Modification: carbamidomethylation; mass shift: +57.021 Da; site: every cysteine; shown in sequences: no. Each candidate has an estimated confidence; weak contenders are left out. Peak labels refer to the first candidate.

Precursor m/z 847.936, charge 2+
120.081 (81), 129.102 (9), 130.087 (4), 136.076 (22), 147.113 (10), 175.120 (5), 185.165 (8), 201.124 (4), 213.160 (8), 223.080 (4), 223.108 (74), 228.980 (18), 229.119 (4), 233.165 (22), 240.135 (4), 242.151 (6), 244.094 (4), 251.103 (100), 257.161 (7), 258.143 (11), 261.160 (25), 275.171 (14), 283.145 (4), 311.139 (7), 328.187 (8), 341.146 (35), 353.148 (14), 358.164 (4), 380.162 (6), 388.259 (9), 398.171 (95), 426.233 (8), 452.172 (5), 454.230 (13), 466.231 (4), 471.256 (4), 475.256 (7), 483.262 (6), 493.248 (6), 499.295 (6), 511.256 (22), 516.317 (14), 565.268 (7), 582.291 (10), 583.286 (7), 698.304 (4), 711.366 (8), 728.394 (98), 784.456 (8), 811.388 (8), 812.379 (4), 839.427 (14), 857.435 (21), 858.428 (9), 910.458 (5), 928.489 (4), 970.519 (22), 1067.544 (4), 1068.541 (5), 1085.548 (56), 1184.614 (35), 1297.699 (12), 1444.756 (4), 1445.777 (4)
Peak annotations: 120.081 (F immonium), 129.102 (y(1)-H2O), 130.087 (y(1)-NH3), 136.076 (Y immonium), 147.113 (y(1)), 185.165 (int(LV-CO)), 201.124 (int(DL-CO)), 213.160 (int(LV)), 223.108 (a(2)), 229.119 (int(DL)), 233.165 (int(FL-CO)), 242.151 (int(QI)), 244.094 (int(DQ)), 251.103 (b(2)), 257.161 (y(2)-H2O), 258.143 (y(2)-NH3), 261.160 (int(FL)), 275.171 (y(2)), 283.145 (int(YF-CO)), 311.139 (int(YF)), 328.187 (int(LVD)), 341.146 (int(PDQ)), 358.164 (int(DLE)), 380.162 (b(3)-H2O), 388.259 (y(3)), 398.171 (b(3)), 454.230 (int(PDQI)), 475.256 (int(FLVD)), 483.262 (a(4)), 493.248 (b(4)-H2O), 511.256 (b(4)), 516.317 (y(4)), 582.291 (int(PDQIQ)), 711.366 (y(6)-NH3), 728.394 (y(6)), 839.427 (prec-NH3++), 857.435 (y(7)), 970.519 (y(8)), 1067.544 (y(9)-H2O), 1068.541 (y(9)-H2O isotope), 1085.548 (y(9)), 1184.614 (y(10)), 1297.699 (y(11)), 1444.756 (y(12))
Matches:
1. SYFLVDLEPDQIQK (0.99)
Mods: none
Molecular formula: C78H119N17O25
Share of listed intensity explained: 88%
Cleavages seen: 11 of 13
Measured neutral mass: 1693.857 Da
Order not fixed by the main ion series: S1-Y2, P9-D10

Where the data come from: Experimental condition: organism: Metallosphaera javensis; material: whole cells; treatment: none (host monoculture). The sample was digested using trypsin. Fragmentation: HCD; instrument: Orbitrap Exploris 480.